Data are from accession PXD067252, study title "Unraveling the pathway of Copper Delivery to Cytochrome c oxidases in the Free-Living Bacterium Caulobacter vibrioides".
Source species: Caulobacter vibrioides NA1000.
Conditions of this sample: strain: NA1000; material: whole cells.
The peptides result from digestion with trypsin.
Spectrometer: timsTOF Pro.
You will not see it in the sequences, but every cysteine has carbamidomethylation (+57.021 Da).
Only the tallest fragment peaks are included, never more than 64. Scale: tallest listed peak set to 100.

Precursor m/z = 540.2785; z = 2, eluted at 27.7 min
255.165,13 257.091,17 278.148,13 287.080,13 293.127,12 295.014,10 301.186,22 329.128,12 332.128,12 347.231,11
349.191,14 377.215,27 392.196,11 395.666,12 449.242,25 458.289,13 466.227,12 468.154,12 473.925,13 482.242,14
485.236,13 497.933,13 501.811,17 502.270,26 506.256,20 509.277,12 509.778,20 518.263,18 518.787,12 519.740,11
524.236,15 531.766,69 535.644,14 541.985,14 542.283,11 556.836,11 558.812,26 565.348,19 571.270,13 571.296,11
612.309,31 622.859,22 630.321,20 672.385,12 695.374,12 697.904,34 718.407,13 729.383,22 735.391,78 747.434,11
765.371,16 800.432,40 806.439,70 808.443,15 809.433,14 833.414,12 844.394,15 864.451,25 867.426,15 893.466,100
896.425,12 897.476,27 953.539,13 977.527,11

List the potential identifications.
WSAFMRPGK
Estimated probability: 0.98

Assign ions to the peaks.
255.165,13[none] 257.091,17[none] 278.148,13[none] 287.080,13[none] 293.127,12[none] 295.014,10[none] 301.186,22[y3] 329.128,12[none] 332.128,12[none] 347.231,11[none]
349.191,14[none] 377.215,27[none] 392.196,11[none] 395.666,12[none] 449.242,25[none] 458.289,13[none] 466.227,12[none] 468.154,12[none] 473.925,13[none] 482.242,14[none]
485.236,13[none] 497.933,13[none] 501.811,17[none] 502.270,26[none] 506.256,20[internal AFMR] 509.277,12[none] 509.778,20[none] 518.263,18[none] 518.787,12[none] 519.740,11[none]
524.236,15[none] 531.766,69[parent-NH3++] 535.644,14[none] 541.985,14[none] 542.283,11[none] 556.836,11[none] 558.812,26[none] 565.348,19[none] 571.270,13[none] 571.296,11[y5-NH3]
612.309,31[none] 622.859,22[none] 630.321,20[none] 672.385,12[none] 695.374,12[none] 697.904,34[none] 718.407,13[none] 729.383,22[none] 735.391,78[y6] 747.434,11[none]
765.371,16[none] 800.432,40[none] 806.439,70[y7] 808.443,15[none] 809.433,14[none] 833.414,12[none] 844.394,15[none] 864.451,25[none] 867.426,15[none] 893.466,100[y8]
896.425,12[none] 897.476,27[none] 953.539,13[none] 977.527,11[none]

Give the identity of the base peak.
m/z 893.466 is due to y8, that is, the last 8 residues (SAFMRPGK), charge 1+.